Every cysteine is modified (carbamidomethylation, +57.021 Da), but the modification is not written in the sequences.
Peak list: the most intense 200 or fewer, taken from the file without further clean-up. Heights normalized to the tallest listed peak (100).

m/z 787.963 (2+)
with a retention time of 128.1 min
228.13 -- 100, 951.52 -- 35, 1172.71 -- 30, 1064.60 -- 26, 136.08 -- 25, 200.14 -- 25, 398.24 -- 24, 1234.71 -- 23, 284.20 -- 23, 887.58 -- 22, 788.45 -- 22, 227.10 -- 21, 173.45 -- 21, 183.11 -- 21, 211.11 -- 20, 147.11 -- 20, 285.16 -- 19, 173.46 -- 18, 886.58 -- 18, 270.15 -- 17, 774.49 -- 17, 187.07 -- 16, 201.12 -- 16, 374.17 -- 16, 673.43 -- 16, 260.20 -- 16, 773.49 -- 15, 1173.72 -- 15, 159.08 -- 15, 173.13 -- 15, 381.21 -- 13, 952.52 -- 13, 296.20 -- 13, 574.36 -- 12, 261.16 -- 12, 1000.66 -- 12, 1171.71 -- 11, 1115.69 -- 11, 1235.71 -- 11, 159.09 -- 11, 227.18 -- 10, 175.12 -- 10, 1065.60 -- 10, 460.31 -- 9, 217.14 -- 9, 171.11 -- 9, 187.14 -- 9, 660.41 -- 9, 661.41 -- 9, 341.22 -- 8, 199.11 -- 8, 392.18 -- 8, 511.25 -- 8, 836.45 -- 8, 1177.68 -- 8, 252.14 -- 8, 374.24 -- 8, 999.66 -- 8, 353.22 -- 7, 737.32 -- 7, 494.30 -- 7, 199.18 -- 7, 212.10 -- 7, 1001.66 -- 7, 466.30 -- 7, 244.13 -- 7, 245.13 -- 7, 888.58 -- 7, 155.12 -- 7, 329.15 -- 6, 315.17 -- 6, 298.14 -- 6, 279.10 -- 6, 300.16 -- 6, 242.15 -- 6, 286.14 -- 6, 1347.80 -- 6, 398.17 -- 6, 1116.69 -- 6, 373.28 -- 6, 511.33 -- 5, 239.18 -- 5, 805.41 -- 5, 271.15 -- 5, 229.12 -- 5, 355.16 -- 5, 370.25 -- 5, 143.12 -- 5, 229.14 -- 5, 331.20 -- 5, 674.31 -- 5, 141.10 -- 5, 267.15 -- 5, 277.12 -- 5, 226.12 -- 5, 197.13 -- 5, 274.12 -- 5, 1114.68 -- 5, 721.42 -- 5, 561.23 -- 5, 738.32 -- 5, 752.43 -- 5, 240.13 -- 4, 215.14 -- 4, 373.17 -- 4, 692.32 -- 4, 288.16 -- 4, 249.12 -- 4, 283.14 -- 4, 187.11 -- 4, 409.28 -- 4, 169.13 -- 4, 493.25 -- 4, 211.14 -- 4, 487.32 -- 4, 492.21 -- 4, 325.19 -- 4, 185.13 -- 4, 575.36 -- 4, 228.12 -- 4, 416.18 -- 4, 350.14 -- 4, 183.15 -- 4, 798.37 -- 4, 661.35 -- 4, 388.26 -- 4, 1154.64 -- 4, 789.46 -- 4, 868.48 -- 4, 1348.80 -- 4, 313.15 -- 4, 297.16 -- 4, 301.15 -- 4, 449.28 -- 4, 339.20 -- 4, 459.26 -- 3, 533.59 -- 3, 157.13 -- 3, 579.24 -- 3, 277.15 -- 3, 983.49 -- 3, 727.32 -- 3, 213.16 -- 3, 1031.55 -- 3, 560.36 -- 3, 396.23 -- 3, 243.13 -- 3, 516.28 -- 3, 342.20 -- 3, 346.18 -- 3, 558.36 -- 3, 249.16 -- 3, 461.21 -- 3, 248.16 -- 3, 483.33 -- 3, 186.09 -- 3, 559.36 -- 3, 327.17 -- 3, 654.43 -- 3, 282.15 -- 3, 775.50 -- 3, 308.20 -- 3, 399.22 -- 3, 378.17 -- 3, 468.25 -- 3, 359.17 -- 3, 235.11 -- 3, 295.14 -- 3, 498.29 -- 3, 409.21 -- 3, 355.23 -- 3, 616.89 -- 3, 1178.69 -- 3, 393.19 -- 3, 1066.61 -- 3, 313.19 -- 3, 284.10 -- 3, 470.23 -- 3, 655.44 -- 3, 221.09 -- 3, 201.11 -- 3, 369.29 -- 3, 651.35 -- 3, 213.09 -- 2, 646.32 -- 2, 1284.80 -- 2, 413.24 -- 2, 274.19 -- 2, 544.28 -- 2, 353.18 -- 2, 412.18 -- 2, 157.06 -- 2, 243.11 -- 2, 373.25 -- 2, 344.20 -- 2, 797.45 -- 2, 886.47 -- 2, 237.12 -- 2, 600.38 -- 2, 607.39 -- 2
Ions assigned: 147.11 -> y1 +K; 260.20 -> y2 +L; 373.28 -> y3 +I; 460.31 -> y4 +S; 574.36 -> y5 +N; 673.43 -> y6 +V; 951.52 -> y8 +YD; 1064.60 -> y9 +L; 1177.68 -> y10 +L; 1234.71 -> y11 +G; 1347.80 -> y12 +I; 228.13 -> b2 +IN; 341.22 -> b3 +I; 398.24 -> b4 +G; 511.33 -> b5 +L; 211.11 -> b2-17; 381.21 -> b4-17; 494.30 -> b5-17; 607.39 -> b6-17; 200.14 -> a2; 370.25 -> a4; 483.33 -> a5; 283.14 -> internal-VNS-18; 284.20 -> internal-IGL; 285.16 -> internal-NIG; 297.16 -> internal-NSI-18; 301.15 -> internal-VNS; 315.17 -> internal-NSI; 329.15 -> internal-DVN; 378.17 -> internal-YDV; 392.18 -> internal-LYD; 416.18 -> internal-DVNS; 492.21 -> internal-YDVN; 136.08 -> imm Y; 229.14 -> b2 13C; 393.19 -> internal-LYD 13C; 575.36 -> y5 13C; 952.52 -> y8 13C; 1065.60 -> y9 13C; 1066.61 -> y9 13C2; 1178.69 -> y10 13C; 1235.71 -> y11 13C; 1348.80 -> y12 13C
Shortlist:
#1 INIGLLYDVNSILK (prob. 0.99)
Modified residues: none
Share of listed intensity explained: 36%
Bond coverage: 11 of 13
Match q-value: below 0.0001
Source protein: Ribonuclease, Rne/Rng family (rng, D5RC71)
Species: Fusobacterium nucleatum
Observed mass: 1573.911 Da
Residues the ladder does not order: I1-N2, Y7-D8

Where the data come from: Species of origin: Fusobacterium nucleatum subsp. nucleatum ATCC 23726. Sample conditions: strain: ATCC 23726; material: cells; genome: NZ_CP028109.1. Enzyme: trypsin. Fragmentation was carried out by HCD, with Orbitrap Fusion as the instrument.